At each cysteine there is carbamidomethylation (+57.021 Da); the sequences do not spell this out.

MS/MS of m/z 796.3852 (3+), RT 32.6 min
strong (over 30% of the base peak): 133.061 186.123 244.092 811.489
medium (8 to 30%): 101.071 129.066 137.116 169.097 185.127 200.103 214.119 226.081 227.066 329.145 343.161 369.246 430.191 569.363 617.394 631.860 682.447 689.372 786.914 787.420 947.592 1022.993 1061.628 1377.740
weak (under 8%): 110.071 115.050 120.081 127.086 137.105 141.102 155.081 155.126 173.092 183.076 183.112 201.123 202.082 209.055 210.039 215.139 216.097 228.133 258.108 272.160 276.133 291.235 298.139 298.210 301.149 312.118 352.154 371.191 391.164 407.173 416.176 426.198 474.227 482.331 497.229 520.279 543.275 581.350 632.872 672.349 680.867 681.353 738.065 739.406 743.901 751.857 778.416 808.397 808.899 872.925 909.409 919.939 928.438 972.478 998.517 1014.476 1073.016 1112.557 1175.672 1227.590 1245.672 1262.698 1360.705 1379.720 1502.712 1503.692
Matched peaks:
101.071 → immonium Q
110.071 → immonium H
120.081 → immonium F
137.116 → y1-18
155.126 → y1
216.097 → a2
226.081 → b2-18
227.066 → b2-17
244.092 → b2
272.160 → int VTA
291.235 → y2
301.149 → int TAQ
329.145 → int AQE
343.161 → b3
371.191 → int QEI
426.198 → b4-18
430.191 → int TAQE
497.229 → b5-18
617.394 → y6
751.857 → y13(2+)
808.397 → y14(2+)
872.925 → y15(2+)
928.438 → y16-17(2+)
972.478 → y17(2+)
998.517 → y9
1014.476 → b9-18
1022.993 → y18(2+)
1112.557 → y10
1227.590 → y11
1502.712 → y13
Candidate peptides:
1. DQVTAQEIFQDNHEDGPTAK(+8)K(+8) | 0.99
Molecular formula: C88[13C]12H155N25[15N]4O38 | Monoisotopic mass: 2386.1372 Da | Mass error: -1.4 ppm | Share of listed intensity explained: 37% | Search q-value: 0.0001 | Precursor neutral mass: 2386.134 Da | Residues the ladder does not order: D1-Q2, A5-Q6, F9-Q10, H13-D15, G16-A19

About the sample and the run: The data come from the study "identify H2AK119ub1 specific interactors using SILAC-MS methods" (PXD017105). In terms of species, the sample is from Homo sapiens. The sample was digested using trypsin. Tandem mass spectra were obtained on Q Exactive by means of HCD fragmentation.